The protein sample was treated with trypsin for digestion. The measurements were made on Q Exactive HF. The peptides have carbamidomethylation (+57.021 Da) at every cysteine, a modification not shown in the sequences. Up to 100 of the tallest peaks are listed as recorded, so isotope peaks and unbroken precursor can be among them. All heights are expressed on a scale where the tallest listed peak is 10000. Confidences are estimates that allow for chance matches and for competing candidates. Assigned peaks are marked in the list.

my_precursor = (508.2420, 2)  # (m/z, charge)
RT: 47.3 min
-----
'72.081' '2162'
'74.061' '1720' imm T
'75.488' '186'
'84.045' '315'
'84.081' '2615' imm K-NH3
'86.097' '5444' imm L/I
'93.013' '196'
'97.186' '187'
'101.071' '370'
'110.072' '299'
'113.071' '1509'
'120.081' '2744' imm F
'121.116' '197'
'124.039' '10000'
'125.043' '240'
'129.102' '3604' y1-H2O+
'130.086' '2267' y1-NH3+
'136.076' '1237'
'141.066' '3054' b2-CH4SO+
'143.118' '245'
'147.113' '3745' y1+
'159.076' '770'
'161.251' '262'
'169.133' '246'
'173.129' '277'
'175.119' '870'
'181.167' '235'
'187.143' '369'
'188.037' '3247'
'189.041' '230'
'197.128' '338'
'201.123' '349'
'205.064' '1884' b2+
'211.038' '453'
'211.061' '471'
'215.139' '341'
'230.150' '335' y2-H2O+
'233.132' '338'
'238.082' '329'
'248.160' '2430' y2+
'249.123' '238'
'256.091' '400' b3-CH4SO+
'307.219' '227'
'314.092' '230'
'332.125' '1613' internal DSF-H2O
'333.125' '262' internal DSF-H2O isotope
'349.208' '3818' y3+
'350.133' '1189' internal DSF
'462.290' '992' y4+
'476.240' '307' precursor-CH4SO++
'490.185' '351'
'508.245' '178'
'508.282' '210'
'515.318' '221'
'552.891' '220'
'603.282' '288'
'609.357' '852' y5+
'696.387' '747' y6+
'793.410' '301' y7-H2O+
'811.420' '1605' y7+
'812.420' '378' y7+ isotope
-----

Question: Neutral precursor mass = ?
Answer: First m/z − 1.00728, then × 2: 1014.469 Da.

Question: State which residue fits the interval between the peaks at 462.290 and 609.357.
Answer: The spacing of 147.067 matches phenylalanine (F), whose residue mass is 147.068.

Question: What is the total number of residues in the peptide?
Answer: It contains 9 residues.

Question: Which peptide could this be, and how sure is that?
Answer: GM(+15.99)DSFITTK - high, 99%

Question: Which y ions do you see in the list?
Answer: y1, y2, y3, y4, y5, y6 and y7.